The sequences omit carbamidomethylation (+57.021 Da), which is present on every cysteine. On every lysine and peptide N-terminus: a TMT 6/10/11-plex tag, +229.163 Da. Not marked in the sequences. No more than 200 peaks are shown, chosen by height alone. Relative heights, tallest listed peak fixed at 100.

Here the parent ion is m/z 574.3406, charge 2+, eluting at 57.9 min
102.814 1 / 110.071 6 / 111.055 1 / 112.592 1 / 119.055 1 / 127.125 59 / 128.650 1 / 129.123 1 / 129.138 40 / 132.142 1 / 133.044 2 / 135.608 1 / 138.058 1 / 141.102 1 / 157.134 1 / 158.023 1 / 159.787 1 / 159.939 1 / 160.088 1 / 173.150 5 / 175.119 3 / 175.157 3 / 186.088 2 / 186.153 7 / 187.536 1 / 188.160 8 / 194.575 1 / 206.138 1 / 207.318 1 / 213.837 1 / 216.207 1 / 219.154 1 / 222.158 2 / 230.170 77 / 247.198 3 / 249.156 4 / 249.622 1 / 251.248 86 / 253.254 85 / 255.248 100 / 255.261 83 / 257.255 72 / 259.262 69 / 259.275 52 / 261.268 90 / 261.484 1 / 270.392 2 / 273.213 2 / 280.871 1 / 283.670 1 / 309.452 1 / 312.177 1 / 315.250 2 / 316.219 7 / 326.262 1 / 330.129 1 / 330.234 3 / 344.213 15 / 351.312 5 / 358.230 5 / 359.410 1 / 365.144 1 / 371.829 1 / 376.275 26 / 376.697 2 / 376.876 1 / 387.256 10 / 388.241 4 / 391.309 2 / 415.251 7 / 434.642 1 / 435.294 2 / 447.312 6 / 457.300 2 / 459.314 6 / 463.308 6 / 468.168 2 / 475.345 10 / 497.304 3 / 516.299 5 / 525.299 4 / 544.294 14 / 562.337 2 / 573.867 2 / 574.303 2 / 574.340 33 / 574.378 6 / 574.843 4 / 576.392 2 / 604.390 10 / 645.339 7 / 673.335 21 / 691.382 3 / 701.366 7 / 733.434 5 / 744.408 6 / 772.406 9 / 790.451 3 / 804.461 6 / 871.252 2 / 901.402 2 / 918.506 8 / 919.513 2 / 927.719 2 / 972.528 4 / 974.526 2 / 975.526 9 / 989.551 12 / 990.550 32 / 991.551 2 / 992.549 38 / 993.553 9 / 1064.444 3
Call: not identified

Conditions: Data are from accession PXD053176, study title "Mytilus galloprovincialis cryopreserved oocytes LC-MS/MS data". Species: Mytilus galloprovincialis. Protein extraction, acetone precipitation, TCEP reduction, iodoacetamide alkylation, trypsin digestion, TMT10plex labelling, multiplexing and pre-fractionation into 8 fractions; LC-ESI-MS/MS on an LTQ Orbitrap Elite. Sample details: material: oocytes; multiplexed conditions: seawater control, DMSO 1.5 M, ethylene glycol 1.5 M, each cryoprotectant with flash freezing or monitored slow freezing; fraction: 2. Proteolysis was carried out with trypsin. Spectra from LTQ Orbitrap Elite.